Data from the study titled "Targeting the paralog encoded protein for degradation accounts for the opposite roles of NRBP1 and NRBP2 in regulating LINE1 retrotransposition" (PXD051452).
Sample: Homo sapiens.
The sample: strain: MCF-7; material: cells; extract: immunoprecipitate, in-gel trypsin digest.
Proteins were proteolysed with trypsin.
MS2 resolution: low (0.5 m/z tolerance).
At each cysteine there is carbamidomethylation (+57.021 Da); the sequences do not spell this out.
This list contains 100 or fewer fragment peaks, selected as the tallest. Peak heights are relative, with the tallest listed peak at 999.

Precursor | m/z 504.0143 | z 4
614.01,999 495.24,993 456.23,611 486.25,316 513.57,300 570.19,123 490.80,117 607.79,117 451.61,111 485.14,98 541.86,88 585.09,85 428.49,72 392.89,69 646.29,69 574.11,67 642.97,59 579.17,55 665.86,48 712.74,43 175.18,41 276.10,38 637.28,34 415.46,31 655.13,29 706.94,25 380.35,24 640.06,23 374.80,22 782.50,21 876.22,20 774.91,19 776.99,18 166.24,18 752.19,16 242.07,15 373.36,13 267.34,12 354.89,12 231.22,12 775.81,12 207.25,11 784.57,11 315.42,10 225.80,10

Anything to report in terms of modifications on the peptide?
No modification to report.

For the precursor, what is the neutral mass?
2012.028 Da, from (m/z − 1.00728) × 4.

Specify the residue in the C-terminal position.
The residue is arginine (R).

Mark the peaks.
276.10 is y2+ | 380.35 is y11+++ | 392.89 is y7++ | 428.49 is y8++ | 485.14 is y9++ | 495.24 is b10++ | 513.57 is y10++ | 541.86 is y16+++ | 570.19 is y11++ | 585.09 is y17+++ | 607.79 is y18-H2O+++ or b19-H2O+++ | 642.97 is y19+++ | 712.74 is y14++

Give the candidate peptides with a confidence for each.
SSSEAKPTSLGLAGGHKETR [very high]

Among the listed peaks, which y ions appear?
y2, y7, y8, y9, y10, y11, y14, y16, y17 and y19.

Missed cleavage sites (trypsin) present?
1; cleavage was missed after K17.

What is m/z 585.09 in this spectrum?
The peak at m/z 585.09 is the ion y17+++, which here means the last 17 residues (EAKPTSLGLAGGHKETR), charge 3+.

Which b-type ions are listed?
b10.